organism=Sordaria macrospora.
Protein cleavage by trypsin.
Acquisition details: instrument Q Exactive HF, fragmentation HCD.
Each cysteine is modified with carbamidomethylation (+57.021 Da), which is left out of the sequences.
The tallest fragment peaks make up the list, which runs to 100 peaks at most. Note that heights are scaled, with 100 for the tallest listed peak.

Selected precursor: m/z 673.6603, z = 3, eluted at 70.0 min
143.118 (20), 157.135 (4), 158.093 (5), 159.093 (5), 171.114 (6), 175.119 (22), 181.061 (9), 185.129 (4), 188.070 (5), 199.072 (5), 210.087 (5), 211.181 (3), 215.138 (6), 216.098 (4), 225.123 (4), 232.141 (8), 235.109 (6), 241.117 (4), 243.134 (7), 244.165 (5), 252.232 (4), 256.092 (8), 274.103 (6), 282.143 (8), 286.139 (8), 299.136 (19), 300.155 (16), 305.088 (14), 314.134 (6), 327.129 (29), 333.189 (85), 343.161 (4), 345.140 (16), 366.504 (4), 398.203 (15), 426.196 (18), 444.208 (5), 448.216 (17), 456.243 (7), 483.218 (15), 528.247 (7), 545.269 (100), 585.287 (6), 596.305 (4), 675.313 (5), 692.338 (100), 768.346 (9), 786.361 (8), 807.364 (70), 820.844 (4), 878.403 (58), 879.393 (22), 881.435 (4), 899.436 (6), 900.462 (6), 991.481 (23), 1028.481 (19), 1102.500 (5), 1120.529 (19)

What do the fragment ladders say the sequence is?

With a charge of 3+, the precursor at m/z 673.6603 amounts to 2017.959 Da as a neutral molecule.

y ions: C-terminus first, starting mass water plus a proton (19.018):
y1 175.119: +156.101 = R
y2 232.141: +57.022 = G
y3 333.189: +101.048 = T
y4 448.216: +115.027 = D
y5 545.269: +97.053 = P
y6 692.338: +147.069 = F
y7 807.364: +115.026 = D
y8 878.403: +71.039 = A
y9 991.481: +113.078 = L/I
y10 1120.529: +129.048 = E
From the final y ion to the whole peptide (MH+): 898.44 = a stretch that the mass alone does not identify

b series from the N-terminal end, starting value H+ (1.007):
b(n) 274.103: +273.096 = maybe C(+57.02) + L/I, or S + W; order not shown
b(n) 345.140: +71.037 = A
b(n) 444.208: +99.068 = V
b(n) 786.361: +342.153 = a stretch that the mass alone does not identify
b(n) 899.436: +113.075 = L/I
b(n) 1028.481: +129.045 = E

From these steps alone: [273.096]AV[342.153]LELADFPDTGR. I and L are not distinguished.

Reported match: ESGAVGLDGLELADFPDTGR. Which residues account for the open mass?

The gap of 273.096 is ESG, calculated 273.096.
The gap of 342.153 is GLDG, calculated 342.154.
Calculated mass 2017.959 Da; observed 2017.959 Da.

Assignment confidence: high
Labelled peaks:
- 692.34: y6
- 545.27: y5
- 333.19: y3
- 807.36: y7
- 878.40: y8
- 327.13: b4-H2O
- 991.48: y9
- 175.12: y1
- 143.12: int AV-CO
- 1028.48: b11
- 1120.53: y10
- 426.20: b5-H2O
- 448.22: y4
- 345.14: b4
- 300.16: int GLE
- 483.22: b6-H2O
- 768.35: b9-H2O
- 232.14: y2
- 256.09: b3-H2O
- 286.14: int GLD
- 786.36: b9
- 282.14: int GLE-H2O
- 528.25: y5-NH3
- 243.13: int LE
- 171.11: int AV
- 274.10: b3
- 314.13: int PDT
- 899.44: b10
- 215.14: int LE-CO
- 444.21: b5
- 199.07: b2-H2O
- 158.09: y1-NH3
- 675.31: y6-NH3
- 225.12: int LE-H2O
- 216.10: y4-NH3++
- 881.44: b10-H2O
- 596.31: b7-H2O
- 185.13: int LA
- 343.16: int GLDG
- 157.14: int LA-CO